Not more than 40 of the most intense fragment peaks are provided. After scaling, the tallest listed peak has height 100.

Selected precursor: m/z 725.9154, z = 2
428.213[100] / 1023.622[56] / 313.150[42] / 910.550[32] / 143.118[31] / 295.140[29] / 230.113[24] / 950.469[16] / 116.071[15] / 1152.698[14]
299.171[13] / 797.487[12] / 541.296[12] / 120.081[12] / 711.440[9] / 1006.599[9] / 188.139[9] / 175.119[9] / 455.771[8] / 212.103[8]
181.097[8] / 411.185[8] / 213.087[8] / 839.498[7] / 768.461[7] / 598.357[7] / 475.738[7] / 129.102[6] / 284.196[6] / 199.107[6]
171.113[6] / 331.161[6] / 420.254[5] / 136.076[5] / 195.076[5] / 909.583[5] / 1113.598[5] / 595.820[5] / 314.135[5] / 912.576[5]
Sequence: AALKDVLQAIPTNP 99%
Share of listed intensity explained: 60% | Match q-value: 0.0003 | Precursor neutral mass: 1449.816 Da
Annotated peaks: 116.071 -> y1+ | 230.113 -> y2+ | 331.161 -> y3+ | 428.213 -> y4+ | 541.296 -> y5+ | 598.357 -> b6+ | 711.440 -> b7+ | 839.498 -> b8+ | 420.254 -> b8++ | 455.771 -> b9++ | 1023.622 -> b10+ | 212.103 -> y2-H2O+ | 213.087 -> y2-NH3+ | 313.150 -> y3-H2O+ | 314.135 -> y3-NH3+ | 411.185 -> y4-NH3+ | 1006.599 -> b10-NH3+ | 171.113 -> int. PT-CO | 181.097 -> int. PT-H2O | 199.107 -> int. PT

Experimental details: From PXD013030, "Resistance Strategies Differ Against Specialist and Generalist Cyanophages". The sample: organism: Synechococcus; treatment: cyanophage infection. The protease used was trypsin. Recorded with HCD fragmentation (instrument: Q Exactive).